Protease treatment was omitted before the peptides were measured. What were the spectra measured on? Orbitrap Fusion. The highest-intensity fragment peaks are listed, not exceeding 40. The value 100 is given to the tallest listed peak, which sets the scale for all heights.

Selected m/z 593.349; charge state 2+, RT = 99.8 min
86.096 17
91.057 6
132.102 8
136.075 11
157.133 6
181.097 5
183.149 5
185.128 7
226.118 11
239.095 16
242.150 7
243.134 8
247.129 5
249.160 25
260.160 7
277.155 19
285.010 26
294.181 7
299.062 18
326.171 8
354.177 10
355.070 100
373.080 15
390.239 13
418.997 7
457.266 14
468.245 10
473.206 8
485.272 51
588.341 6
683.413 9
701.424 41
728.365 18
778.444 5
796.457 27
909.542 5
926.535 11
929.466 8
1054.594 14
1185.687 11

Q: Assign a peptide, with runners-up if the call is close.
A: YILPTLPQQL - 99%

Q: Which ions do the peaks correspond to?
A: {"86.096": "Imm-L/I", "132.102": "y1", "136.075": "Imm-Y", "226.118": "int. PQ", "242.150": "y2-H2O", "243.134": "y2-NH3", "249.160": "a2", "260.160": "y2", "277.155": "b2", "354.177": "int. PQQ", "390.239": "b3", "468.245": "y4-NH3", "485.272": "y4", "588.341": "b5", "683.413": "b6-H2O", "701.424": "b6", "778.444": "y7-H2O", "796.457": "y7", "909.542": "y8", "926.535": "b8", "1054.594": "b9", "1185.687": "parent"}

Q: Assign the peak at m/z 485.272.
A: The ion at m/z 485.272 is y4, corresponding to the last 4 residues (PQQL), charge 1+.

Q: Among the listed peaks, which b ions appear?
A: b2, b3, b5, b6, b8 and b9.

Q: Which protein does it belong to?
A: Protein capicua homolog (CIC, Q96RK0), residues 1736 to 1745.